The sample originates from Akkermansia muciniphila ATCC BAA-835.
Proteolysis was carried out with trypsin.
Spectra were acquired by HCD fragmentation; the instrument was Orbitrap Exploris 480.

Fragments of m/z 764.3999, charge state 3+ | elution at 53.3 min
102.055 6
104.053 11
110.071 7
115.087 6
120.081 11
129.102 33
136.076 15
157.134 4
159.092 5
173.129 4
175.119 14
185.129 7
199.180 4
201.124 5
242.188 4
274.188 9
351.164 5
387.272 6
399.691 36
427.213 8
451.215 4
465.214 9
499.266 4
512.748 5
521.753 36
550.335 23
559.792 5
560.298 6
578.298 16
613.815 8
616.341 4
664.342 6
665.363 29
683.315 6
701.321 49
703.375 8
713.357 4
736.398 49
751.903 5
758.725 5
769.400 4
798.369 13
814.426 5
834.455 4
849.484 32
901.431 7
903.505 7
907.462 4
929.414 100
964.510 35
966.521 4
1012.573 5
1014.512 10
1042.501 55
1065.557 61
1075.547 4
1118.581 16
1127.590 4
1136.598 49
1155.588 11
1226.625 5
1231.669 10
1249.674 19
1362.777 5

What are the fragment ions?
[(175.119, "y1 +R"), (274.188, "y2 +V"), (387.272, "y3 +L"), (550.335, "y4 +Y"), (665.363, "y5 +D"), (736.398, "y6 +A"), (849.484, "y7 +L"), (964.510, "y8 +D"), (1065.557, "y9 +T"), (1136.598, "y10 +A"), (1249.674, "y11 +L"), (1362.777, "y12 +L"), (499.266, "b5"), (701.321, "b7 +SD"), (351.164, "b7²⁺"), (798.369, "b8 +P"), (399.691, "b8²⁺"), (929.414, "b9 +M"), (465.214, "b9²⁺"), (1042.501, "b10 +L"), (521.753, "b10²⁺"), (1155.588, "b11 +L"), (578.298, "b11²⁺"), (1226.625, "b12 +A"), (613.815, "b12²⁺"), (664.342, "b13²⁺ +T"), (1118.581, "y10-H2O"), (559.792, "y10-H2O²⁺"), (1231.669, "y11-H2O"), (616.341, "y11-H2O²⁺"), (683.315, "b7-H2O"), (512.748, "b10-H2O²⁺"), (1127.590, "a11"), (758.725, "precursor-NH3³⁺"), (157.134, "int. LA-CO"), (185.129, "int. LA"), (102.055, "immonium E"), (104.053, "immonium M"), (136.076, "immonium Y"), (560.298, "y10-H2O²⁺ 13C")]

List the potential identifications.
  AREAASDPMLLATDLADYLVR | 90%

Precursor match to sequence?
Calculated m/z: 764.3949; error: +6.6 ppm.